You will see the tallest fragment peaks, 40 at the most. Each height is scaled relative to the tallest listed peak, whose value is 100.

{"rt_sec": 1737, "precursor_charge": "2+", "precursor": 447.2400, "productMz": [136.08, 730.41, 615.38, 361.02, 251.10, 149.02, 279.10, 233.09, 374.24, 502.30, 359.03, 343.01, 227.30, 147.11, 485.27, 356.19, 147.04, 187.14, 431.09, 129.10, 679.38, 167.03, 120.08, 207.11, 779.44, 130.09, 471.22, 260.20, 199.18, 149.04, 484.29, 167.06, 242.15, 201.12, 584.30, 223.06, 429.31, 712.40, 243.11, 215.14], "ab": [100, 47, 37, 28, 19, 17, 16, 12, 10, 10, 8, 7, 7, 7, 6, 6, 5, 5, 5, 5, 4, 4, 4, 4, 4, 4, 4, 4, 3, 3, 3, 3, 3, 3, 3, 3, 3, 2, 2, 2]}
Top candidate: YDLQNLK
Match probability: 99%
Molecular formula: C40H64N10O13; Calculated monoisotopic mass: 892.4654 Da; Mass error: +0.0 ppm; Explained intensity: 68%; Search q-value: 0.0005; Protein: Receptor-type tyrosine-protein phosphatase C (PTPRC, P08575); Residues: 444-450; Protein's organism: Homo sapiens; Precursor neutral mass: 892.465 Da; Stretches of unproven order: none
Peak assignments:
ion	m/z
y1-H2O	129.10
y1-NH3	130.09
imm(Y)	136.08
y1	147.11
internal LQ	242.15
internal QN	243.11
a2	251.10
y2	260.20
b2	279.10
internal LQN	356.19
y3	374.24
internal DLQN	471.22
y4-H2O	484.29
y4-NH3	485.27
y4	502.30
y5	615.38
y6-H2O	712.40
y6	730.41

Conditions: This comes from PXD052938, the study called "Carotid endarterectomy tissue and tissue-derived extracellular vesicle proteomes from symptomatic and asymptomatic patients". Species: Homo sapiens. Proteins were digested with trypsin. Mass spectrometer: Orbitrap Exploris 480. Fragmentation method: HCD.